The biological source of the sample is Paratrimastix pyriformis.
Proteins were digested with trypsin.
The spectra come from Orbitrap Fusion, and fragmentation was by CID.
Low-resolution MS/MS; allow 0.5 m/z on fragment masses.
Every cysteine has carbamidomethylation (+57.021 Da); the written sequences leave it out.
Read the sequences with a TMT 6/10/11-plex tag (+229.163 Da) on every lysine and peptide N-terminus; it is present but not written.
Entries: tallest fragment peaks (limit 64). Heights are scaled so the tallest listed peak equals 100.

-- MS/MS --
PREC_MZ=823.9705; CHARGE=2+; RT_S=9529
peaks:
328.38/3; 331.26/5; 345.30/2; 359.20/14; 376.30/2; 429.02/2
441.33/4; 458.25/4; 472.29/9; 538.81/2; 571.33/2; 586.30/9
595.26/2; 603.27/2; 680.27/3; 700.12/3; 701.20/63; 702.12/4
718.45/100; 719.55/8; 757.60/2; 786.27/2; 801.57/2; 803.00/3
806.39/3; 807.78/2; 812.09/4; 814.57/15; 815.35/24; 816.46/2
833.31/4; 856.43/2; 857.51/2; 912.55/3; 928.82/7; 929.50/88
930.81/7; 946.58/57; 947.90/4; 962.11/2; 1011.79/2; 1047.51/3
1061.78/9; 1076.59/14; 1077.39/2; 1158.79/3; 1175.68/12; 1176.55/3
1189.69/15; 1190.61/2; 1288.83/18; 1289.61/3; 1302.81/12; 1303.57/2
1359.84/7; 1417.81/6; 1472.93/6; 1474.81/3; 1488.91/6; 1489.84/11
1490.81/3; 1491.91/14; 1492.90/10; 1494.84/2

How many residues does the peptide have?
Number of residues: 12.

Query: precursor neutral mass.
From (m/z − 1.00728) × 2 we get 1645.926 Da.

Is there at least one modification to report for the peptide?
Nope.

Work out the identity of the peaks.
y6: 718.45
b6: 929.50
b4: 701.20
y8: 946.58
y11: 1288.83
b8: 1189.69
b5: 814.57
b7: 1076.59
b1: 359.20
y10: 1175.68
b9: 1302.81
y9: 1061.78
b3: 586.30
b2: 472.29
y6 13C: 719.55
b10: 1359.84
b11: 1472.93
a1: 331.26
b4 13C: 702.12
y4: 458.25
y4-NH3: 441.33
b6-NH3: 912.55
y10-NH3: 1158.79
y3-NH3: 328.38
y10 13C: 1176.55
b7 13C: 1077.39
y5: 571.33
b8 13C: 1190.61
y3: 345.30

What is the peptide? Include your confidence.
1. ELNDLDFLLGLR, probability 99%